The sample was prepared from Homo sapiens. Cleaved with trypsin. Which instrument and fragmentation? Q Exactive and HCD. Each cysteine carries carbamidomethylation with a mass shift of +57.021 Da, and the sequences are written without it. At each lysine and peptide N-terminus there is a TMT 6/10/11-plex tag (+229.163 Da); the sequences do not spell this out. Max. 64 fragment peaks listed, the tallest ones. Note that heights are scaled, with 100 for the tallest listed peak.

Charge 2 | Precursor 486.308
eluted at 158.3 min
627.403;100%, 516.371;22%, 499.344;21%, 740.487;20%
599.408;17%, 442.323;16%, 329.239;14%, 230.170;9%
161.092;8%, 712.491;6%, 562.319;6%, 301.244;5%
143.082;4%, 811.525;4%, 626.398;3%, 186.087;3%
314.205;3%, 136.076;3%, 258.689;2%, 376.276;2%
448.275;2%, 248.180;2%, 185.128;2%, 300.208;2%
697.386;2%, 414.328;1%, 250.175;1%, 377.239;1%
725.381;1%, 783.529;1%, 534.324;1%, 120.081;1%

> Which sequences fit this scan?
VLGQLAAA (99%)

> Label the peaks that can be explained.
y2+ at 161.092; b1+ at 329.239; b2+ at 442.323; b3+ at 499.344; b4+ at 627.403; b5+ at 740.487; b6+ at 811.525; y2-H2O+ at 143.082; a1+ at 301.244; a2+ at 414.328; a4+ at 599.408; a5+ at 712.491; a6+ at 783.529; internal LA at 185.128; internal GQ at 186.087; tag ion at 230.170

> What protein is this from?
Breast cancer anti-estrogen resistance protein 1 (BCAR1, P56945), residues 863 to 870.

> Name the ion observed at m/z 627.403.
The ion b4+ gives the peak at m/z 627.403; it corresponds to the first 4 residues (VLGQ), charge 1+.

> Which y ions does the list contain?
y2.

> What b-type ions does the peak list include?
b1, b2, b3, b4, b5 and b6.